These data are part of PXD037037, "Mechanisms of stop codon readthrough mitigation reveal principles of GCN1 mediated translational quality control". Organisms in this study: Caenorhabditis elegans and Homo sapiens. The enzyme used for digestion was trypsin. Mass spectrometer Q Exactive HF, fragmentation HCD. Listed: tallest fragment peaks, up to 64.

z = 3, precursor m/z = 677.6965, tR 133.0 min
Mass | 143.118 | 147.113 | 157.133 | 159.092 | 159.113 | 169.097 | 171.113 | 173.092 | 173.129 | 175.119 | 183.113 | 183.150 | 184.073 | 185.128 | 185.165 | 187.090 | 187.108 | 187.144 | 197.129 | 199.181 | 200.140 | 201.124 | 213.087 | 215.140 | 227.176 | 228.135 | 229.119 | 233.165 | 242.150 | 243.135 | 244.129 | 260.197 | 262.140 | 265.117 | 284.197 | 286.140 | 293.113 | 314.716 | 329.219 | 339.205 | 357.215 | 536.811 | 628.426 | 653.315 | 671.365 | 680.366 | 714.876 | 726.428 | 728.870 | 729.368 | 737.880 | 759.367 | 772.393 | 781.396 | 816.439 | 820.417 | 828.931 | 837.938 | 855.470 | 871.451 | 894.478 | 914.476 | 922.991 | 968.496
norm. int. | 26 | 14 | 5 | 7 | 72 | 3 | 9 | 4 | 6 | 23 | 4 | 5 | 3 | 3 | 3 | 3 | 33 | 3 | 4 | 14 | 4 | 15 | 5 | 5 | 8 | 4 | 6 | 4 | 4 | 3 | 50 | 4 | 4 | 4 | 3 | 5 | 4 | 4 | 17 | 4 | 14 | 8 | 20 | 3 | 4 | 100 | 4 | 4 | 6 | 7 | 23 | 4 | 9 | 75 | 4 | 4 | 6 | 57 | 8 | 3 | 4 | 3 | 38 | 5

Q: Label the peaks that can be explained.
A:
175.119,y1 +R
628.426,y5
314.716,y5^2
536.811,y9^2
680.366,y12^2 +GTE
737.880,y13^2 +D
781.396,y14^2 +S
837.938,y15^2 +I
894.478,y16^2 +I
922.991,y17^2 +G
187.108,b2 +SV
244.129,b3 +G
357.215,b4 +I
726.428,y6-NH3
855.470,y7-NH3
671.365,y12-H2O^2
728.870,y13-H2O^2
772.393,y14-H2O^2
828.931,y15-H2O^2
914.476,y17-NH3^2
169.097,b2-H2O
339.205,b4-H2O
159.113,a2
329.219,a4
143.118,internal GI-CO
157.133,internal IA-CO
171.113,internal GI
173.129,internal IS-CO
183.113,internal IS-H2O
185.128,internal IA
199.181,internal II-CO
201.124,internal IS
227.176,internal II
229.119,internal VE
284.197,internal GII
729.368,y13-H2O^2 iso1

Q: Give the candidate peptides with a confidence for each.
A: SVGIISDGTETVEDIAIRR
Confidence in the match: 0.99

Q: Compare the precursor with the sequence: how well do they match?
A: Theoretical m/z = 677.6954, thus error = +1.6 ppm.